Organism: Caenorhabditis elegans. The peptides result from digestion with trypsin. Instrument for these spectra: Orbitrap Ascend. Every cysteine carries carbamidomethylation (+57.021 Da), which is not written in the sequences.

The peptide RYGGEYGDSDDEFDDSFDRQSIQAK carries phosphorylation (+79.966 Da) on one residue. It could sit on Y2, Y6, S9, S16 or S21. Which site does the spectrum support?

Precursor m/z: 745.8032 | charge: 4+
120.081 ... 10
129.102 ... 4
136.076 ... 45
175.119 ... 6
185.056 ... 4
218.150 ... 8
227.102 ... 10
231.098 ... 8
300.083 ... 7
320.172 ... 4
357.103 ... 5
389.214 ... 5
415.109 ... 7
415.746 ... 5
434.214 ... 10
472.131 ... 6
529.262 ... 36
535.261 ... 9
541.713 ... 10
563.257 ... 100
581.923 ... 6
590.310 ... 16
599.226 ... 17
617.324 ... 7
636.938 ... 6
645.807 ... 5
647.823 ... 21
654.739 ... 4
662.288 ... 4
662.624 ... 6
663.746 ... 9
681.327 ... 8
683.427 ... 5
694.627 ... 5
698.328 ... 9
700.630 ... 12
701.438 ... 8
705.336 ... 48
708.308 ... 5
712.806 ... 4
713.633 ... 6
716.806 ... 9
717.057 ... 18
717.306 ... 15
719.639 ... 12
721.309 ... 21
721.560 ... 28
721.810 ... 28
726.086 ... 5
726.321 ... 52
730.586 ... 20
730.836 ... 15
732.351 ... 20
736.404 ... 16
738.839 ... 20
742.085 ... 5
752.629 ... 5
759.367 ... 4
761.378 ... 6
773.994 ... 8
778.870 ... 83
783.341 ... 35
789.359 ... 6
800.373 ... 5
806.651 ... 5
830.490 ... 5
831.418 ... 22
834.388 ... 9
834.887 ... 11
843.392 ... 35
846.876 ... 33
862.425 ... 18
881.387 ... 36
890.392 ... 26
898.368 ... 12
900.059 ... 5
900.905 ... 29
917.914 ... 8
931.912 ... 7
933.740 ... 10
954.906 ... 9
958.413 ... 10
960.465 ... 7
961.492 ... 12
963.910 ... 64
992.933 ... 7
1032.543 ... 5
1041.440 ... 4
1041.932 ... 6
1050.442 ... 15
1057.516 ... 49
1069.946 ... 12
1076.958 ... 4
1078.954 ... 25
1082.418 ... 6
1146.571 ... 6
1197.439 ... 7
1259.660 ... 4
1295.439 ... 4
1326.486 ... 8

Placement on S9 fits b6 at 726.321, b7 at 783.341 and b8 at 898.368; placement on Y6 does not. S9 fits b5 at 563.257, b6 at 726.321 and b7 at 783.341; the alternative, Y2, fails to. The ion evidence from y12^2 at 705.336, y13^2 at 778.870 and y14^2 at 843.392 matches a modified S9 and not a modification on S16. The modification is on S9: RYGGEYGDS[Phospho]DDEFDDSFDRQSIQAK.

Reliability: very strong
Identified fragments:
218.15  y2
830.49  y7
415.75  y7^2
590.31  y10^2
647.82  y11^2
705.34  y12^2
778.87  y13^2
843.39  y14^2
900.91  y15^2
958.41  y16^2
806.65  y20^3
320.17  b2
434.21  b4
563.26  b5
726.32  b6
783.34  b7
898.37  b8
129.10  y1-18
834.39  y14-18^2
992.93  y17-98^2
1050.44  y18-98^2
1078.95  y19-98^2
708.31  b6-18
1082.42  b10-98
541.71  b10-98^2
1197.44  b11-98
599.23  b11-98^2
1326.49  b12-98
663.75  b12-98^2
535.26  a5
698.33  a6
721.31  parent-98^4
120.08  F immonium
136.08  Y immonium
721.56  parent-98^4 isotope
721.81  parent-98^4 2nd isotope
834.89  y14-18^2 isotope